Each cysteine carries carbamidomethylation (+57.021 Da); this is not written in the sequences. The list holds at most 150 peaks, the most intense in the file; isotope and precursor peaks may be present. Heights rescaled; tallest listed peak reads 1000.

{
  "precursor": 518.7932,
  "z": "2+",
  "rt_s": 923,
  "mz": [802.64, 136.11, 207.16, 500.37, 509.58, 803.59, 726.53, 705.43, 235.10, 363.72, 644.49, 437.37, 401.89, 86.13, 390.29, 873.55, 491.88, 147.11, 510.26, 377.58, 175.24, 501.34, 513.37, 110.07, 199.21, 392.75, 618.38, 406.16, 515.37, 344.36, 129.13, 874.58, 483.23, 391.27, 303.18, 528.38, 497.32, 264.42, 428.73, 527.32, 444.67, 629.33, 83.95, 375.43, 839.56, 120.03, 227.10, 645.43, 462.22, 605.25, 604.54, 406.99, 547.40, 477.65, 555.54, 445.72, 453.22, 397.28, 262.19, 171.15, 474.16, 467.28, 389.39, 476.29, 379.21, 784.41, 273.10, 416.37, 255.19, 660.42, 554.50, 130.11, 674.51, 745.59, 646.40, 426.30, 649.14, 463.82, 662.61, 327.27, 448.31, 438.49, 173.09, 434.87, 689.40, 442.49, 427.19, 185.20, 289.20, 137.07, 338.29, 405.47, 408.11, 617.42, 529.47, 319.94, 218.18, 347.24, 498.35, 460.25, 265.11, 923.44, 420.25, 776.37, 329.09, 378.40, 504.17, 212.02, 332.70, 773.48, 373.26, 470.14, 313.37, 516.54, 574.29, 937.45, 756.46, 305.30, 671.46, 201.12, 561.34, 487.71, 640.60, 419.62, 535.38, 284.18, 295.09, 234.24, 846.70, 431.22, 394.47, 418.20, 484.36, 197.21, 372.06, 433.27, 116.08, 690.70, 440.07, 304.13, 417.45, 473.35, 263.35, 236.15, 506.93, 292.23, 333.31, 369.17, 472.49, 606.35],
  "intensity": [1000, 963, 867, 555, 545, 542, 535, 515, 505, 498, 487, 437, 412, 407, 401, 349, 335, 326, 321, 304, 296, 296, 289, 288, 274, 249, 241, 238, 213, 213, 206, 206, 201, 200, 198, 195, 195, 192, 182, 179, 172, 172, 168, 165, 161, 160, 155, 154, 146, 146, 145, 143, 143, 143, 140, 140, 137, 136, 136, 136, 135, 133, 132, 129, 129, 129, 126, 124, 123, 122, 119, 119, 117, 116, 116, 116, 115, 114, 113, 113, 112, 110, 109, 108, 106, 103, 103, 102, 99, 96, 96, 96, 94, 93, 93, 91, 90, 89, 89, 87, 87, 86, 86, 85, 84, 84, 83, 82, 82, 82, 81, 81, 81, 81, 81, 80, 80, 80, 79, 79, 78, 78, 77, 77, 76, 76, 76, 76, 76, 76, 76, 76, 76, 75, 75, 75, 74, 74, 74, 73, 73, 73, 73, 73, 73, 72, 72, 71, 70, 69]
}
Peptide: YAGTEVIRK (99%)
PTMs: none | Monoisotopic mass: 1035.5713 Da | Precursor error: +0.5 ppm | Bonds covered: 8 of 8 | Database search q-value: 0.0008 | Source protein: Uncharacterized protein (TGRH88_070520, A0A7J6K3M1) | Residues the ladder does not order: none
Fragment annotation: y1 +K (147.11) | y2 +R (303.18) | y3 +I (416.37) | y4 +V (515.37) | y5 +E (644.49) | y7 +GT (802.64) | y7^2 (401.89) | y8 +A (873.55) | y8^2 (437.37) | b2 +YA (235.10) | b3 +G (292.23) | y1-18 (129.13) | a2 (207.16) | prec-18^2 (509.58) | immonium L/I (86.13) | y4 iso1 (516.54) | y5 iso1 (645.43) | y7 iso1 (803.59) | y8 iso1 (874.58)

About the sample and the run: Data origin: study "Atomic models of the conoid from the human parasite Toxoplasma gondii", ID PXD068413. Derived from Toxoplasma gondii. The peptides come from proteins digested with trypsin. MS instrument: Orbitrap Eclipse. Expect fragment mass errors of up to 0.5 m/z.